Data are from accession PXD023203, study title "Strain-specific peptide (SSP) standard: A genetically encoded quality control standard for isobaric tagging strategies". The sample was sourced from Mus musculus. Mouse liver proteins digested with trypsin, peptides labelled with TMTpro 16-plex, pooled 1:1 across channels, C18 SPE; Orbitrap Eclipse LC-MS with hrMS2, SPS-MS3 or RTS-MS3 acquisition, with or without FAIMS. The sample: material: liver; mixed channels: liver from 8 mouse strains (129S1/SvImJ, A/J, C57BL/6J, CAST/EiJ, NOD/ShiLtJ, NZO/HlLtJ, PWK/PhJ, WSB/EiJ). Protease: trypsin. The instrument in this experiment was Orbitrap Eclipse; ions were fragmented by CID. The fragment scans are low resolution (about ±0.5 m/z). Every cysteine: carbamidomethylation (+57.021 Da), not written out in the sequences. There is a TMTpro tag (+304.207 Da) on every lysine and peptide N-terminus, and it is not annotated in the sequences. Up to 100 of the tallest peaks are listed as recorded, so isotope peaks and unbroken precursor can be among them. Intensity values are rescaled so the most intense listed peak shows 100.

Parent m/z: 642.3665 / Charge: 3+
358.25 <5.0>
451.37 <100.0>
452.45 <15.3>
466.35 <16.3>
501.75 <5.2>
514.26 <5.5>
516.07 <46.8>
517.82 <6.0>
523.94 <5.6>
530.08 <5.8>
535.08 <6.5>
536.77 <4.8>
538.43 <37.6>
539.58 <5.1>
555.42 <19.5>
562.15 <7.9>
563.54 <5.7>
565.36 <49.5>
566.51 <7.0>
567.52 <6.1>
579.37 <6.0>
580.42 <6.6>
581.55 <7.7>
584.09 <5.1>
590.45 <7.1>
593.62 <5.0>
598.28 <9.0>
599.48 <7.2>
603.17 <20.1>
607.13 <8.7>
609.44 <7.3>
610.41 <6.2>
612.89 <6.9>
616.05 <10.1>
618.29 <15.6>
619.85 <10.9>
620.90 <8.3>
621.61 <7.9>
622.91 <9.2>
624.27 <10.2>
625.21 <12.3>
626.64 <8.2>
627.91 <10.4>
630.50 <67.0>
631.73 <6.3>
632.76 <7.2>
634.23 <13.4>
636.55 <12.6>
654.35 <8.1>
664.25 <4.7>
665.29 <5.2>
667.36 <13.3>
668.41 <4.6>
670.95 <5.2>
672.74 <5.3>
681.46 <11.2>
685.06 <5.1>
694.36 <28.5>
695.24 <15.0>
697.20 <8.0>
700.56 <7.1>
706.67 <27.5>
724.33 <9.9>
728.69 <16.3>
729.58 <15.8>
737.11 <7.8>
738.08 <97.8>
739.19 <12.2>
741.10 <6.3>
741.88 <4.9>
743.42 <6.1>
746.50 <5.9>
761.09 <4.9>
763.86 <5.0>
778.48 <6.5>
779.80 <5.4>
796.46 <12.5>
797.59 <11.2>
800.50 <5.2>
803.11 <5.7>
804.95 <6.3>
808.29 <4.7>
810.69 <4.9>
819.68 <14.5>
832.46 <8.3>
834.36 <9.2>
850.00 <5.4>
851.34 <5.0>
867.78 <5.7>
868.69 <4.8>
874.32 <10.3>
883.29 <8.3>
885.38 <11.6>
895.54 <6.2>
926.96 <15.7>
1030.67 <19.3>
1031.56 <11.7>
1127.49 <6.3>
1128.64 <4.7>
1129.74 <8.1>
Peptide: VADGGGIGVVEESK
How sure: 99%
Mods: only the fixed ones
Calculated monoisotopic mass: 1924.0763 Da
Precursor mass error: +0.7 ppm
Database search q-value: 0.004
Protein match: Prostaglandin reductase 2 (Ptgr2, Q8VDQ1)
Species: Mus musculus
Order not shown by the fragments: V1-D3, G4-G8
Labelled peaks:
* 451.37 = y1
* 452.45 = y1 13C
* 466.35 = b8^2+
* 516.07 = b9^2+
* 538.43 = y2
* 539.58 = y2 13C
* 565.36 = b10^2+
* 590.45 = b3
* 636.55 = p-18^3+
* 667.36 = y3
* 694.36 = b12^2+
* 738.08 = b13^2+
* 743.42 = b6-18
* 778.48 = y4-18
* 796.46 = y4
* 895.54 = y5
* 1030.67 = b9
* 1031.56 = b9 13C
* 1129.74 = b10